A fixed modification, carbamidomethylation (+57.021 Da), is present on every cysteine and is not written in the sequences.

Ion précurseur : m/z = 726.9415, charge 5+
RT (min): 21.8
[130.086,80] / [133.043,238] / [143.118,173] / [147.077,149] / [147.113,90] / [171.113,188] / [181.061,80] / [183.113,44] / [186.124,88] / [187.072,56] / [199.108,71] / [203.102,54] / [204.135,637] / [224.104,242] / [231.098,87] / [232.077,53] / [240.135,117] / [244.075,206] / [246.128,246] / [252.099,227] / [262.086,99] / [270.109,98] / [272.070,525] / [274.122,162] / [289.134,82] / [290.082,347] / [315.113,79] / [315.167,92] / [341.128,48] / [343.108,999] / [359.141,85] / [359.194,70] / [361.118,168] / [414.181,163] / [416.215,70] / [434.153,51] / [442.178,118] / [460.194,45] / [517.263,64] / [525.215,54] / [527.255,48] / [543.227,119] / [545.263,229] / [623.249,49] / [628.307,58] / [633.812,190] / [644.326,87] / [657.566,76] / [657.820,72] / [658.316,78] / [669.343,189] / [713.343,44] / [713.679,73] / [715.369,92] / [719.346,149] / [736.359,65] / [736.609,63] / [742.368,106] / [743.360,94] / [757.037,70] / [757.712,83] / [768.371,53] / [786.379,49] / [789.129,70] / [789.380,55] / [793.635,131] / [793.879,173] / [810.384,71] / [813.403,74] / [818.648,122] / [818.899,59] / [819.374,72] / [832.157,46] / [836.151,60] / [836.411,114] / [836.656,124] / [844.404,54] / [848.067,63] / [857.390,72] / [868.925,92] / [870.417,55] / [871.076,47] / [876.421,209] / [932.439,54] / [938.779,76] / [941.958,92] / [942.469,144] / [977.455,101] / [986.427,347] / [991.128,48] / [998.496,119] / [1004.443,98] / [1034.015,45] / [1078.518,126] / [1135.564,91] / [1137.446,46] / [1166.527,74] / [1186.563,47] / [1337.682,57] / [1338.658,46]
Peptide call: ECAVTEKGEPTCLCIEQCKPHKRPVCGSN(+0.98)GK
Reliability: 98%
Runners-up: none
Modified residues: deamidation on N29 | Monoisotopic mass: 3629.6517 Da | Precursor error: +5.3 ppm | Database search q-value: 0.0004 | Organism: Mus musculus
Peak identities:
y1 147.113
y2 204.135
y6 623.249
y8 819.374
y12 1337.682
y12 2+ 669.343
y14 2+ 813.403
y16 2+ 941.958
y16 3+ 628.307
y17 2+ 998.496
y18 2+ 1078.518
y18 3+ 719.346
y19 3+ 757.037
y20 3+ 810.384
y22 3+ 876.421
b2 290.082
b3 361.118
b4 460.194
b9 1004.443
y1-NH3 130.086
y2-H2O 186.124
y15-NH3 2+ 868.925
b2-H2O 272.070
b3-H2O 343.108
b4-H2O 442.178
b5-H2O 543.227
b8-H2O 857.390
b9-H2O 986.427
a2 262.086
int. AV-CO 143.118
int. AV 171.113
int. GE 187.072
int. PT 199.108
int. TE-CO 203.102
int. TE 231.098
int. CA 232.077
int. CL-CO 246.128
int. CL 274.122
int. CK 289.134
int. EKG 315.167
int. PTC-H2O 341.128
int. PTC 359.141
int. TEK 359.194
int. PVCG 414.181
int. TEKG 416.215
int. CLC 434.153
immonium C(cam) 133.043

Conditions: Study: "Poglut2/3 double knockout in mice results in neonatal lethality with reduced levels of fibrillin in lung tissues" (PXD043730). Sample origin: Mus musculus. For digestion, trypsin was used. Instrument used: Q Exactive. Fragmentation used: HCD.